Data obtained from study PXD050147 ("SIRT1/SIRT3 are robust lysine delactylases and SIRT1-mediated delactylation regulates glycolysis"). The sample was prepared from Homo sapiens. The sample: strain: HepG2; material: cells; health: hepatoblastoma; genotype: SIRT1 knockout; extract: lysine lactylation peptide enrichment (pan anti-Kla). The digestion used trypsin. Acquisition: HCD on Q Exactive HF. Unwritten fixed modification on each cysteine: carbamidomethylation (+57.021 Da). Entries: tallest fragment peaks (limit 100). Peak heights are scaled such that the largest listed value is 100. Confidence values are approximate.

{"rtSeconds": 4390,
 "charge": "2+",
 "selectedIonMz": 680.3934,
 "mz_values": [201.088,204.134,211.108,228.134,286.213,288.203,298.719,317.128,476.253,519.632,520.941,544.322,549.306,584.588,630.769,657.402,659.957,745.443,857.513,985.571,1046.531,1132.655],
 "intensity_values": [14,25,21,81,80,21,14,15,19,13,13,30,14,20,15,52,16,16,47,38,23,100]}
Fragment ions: 288.20 (y2) | 544.32 (y4) | 657.40 (y5) | 857.51 (y6) | 985.57 (y7) | 1132.66 (y8) | 228.13 (b2) | 211.11 (b2-NH3) | 476.25 (internal-FQK[Lactyl])
Ranked matches:
- VQFQK[Lactyl]LQQLR [fair, 75%]
- other [speculative, 25%]